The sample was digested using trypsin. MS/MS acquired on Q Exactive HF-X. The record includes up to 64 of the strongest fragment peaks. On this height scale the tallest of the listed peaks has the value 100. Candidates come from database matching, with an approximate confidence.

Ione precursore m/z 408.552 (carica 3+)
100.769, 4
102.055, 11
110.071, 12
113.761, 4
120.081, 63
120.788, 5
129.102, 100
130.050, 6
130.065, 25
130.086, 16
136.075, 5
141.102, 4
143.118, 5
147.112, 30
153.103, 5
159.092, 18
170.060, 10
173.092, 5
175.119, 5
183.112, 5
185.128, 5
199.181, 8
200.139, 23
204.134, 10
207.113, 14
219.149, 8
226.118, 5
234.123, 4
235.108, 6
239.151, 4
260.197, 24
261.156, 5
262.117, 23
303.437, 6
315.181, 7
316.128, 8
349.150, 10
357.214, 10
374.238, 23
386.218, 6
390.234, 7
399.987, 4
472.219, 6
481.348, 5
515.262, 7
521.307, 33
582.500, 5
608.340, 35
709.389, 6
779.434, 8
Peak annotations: [(147.11, "y1"), (260.20, "y2"), (374.24, "y3"), (521.31, "y4"), (261.16, "y4^2"), (608.34, "y5"), (709.39, "y6"), (200.14, "b2"), (386.22, "b3"), (515.26, "b4"), (129.10, "y1-H2O"), (130.09, "y1-NH3"), (357.21, "y3-NH3"), (183.11, "b2-NH3"), (207.11, "int. SF-CO"), (234.12, "int. FN-CO"), (235.11, "int. SF"), (262.12, "int. FN"), (315.18, "int. KW"), (316.13, "int. WE"), (349.15, "int. SFN"), (102.06, "imm E"), (120.08, "imm F"), (159.09, "imm W")]
Potential peptides:
1) AKWETSFNLK: 99%
Modified residues: none; Calculated mass: 1222.6346 Da; Matched intensity: 73%; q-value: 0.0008; Precursor neutral mass: 1222.634 Da